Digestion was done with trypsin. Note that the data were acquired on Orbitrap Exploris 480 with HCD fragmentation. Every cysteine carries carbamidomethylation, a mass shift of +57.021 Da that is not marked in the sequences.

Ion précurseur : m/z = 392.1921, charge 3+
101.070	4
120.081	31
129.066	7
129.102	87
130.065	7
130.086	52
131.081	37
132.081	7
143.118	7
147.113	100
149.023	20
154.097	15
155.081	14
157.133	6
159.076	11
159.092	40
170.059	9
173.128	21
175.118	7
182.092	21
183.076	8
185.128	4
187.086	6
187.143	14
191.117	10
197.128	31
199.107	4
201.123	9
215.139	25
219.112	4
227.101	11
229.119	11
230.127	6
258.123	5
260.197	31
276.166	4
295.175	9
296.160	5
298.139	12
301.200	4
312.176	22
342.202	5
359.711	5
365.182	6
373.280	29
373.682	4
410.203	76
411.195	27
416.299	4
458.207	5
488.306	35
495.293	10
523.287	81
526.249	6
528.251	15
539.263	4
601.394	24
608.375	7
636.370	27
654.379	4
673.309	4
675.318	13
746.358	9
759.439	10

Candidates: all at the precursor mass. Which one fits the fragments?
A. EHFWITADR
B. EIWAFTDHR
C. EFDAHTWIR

Candidate B: EIWAFTDHR. Number of matched b and y ions: 1 for A, 6 for B and 1 for C.

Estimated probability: 98%
Peak labels: 120.081 is immonium F, 159.092 is immonium W, 175.118 is y1, 215.139 is a2, 312.176 is y2, 373.682 is y6++, 458.207 is y7-NH3++, 528.251 is y4, 675.318 is y5, 746.358 is y6